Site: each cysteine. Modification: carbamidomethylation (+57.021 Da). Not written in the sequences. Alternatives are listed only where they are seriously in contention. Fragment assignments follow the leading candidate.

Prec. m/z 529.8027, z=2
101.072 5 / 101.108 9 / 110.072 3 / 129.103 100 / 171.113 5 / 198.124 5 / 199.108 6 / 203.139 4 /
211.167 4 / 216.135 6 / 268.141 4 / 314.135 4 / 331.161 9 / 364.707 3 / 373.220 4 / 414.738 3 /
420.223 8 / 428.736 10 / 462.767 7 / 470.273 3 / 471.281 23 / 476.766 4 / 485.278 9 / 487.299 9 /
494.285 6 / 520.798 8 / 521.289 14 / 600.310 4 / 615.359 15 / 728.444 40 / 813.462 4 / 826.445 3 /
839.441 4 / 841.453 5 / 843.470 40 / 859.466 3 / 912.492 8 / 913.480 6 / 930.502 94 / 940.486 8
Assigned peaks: y(2) at 203.139, y(4) at 487.299, y(5) at 615.359, y(6) at 728.444, y(7) at 843.470, y(8) at 930.502, b(2) at 216.135, b(3) at 331.161, b(6)++ at 364.707, b(7)++ at 428.736, b(8)++ at 485.278, y(4)-NH3 at 470.273, y(7)-NH3 at 826.445, y(8)-H2O at 912.492, y(8)-NH3 at 913.480, b(2)-H2O at 198.124, b(2)-NH3 at 199.108, b(3)-NH3 at 314.135, b(7)-NH3 at 839.441, b(7)-NH3++ at 420.223, b(8)-NH3++ at 476.766, a(1) at 101.108, p-H2O++ at 520.798, p-NH3++ at 521.289, immonium Q at 101.072
Shortlist:
  KSDLQRQLA | high, 99%
Precursor mass error: +2.7 ppm
Bond coverage: 8 of 8
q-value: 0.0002
Order taken from the database: none

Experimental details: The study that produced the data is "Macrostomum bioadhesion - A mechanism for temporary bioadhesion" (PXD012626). The sample comes from Macrostomum lignano. Sample conditions: strain: DV1; material: tail tissue; extract: deglycosylated. Digestion was done with Lys-N. MS instrument: Q Exactive | fragmentation: HCD.